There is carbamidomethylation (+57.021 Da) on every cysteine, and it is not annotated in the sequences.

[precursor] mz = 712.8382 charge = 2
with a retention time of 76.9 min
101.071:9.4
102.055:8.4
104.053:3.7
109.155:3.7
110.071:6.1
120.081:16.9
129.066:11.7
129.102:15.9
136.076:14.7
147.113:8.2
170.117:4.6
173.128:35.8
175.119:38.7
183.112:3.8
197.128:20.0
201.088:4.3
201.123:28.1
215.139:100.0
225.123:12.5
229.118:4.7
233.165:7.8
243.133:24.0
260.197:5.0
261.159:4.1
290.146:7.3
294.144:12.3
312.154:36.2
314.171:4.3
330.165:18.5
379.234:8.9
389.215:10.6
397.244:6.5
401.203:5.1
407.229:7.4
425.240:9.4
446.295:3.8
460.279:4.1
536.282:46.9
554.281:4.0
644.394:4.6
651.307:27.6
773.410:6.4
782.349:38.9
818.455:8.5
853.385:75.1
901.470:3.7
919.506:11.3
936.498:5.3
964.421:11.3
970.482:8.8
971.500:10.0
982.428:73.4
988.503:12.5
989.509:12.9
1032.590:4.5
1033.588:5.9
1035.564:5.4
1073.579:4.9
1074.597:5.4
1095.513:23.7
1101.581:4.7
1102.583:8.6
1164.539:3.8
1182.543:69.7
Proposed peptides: {"EISLEAMDFVDR": "confident"}
Modified residues: none; Elemental formula: C61H97N15O22S; Error: -2.4 ppm; Share of listed intensity explained: 72%; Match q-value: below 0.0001; Source protein: Titin (Ttn, A2ASS6); Position in protein: 33262-33273; Species: Mus musculus
Ions assigned: 215.139 a2, 853.385 y7, 982.428 y8, 1182.543 y10, 536.282 y4, 782.349 y6, 175.119 y1, 312.154 b3-H2O, 173.128 internal IS-CO, 201.123 internal IS, 651.307 y5, 243.133 b2, 1095.513 y9, 330.165 b3, 120.081 imm. F, 225.123 b2-H2O, 964.421 y8-H2O, 389.215 y3, 425.240 b4-H2O, 102.055 a1, 290.146 y2, 401.203 internal SLEA, 314.171 internal LEA, 201.088 internal EA, 554.281 b5-H2O, 1164.539 y10-H2O, 183.112 internal IS-H2O, 104.053 imm. M
Apparently also in the isolation window: STTLRVDQSILTGESVSVIK (3+, m/z 711.73): 147.113 y1, 260.197 y2, 446.295 y4, 773.410 b7, 818.455 y8, 901.470 b8, 919.506 y9, 988.503 b9, 1032.590 y10, 1101.581 b10

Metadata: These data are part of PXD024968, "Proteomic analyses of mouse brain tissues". Sample from Mus musculus. Digested with trypsin. Spectra were recorded on Q Exactive HF using HCD fragmentation.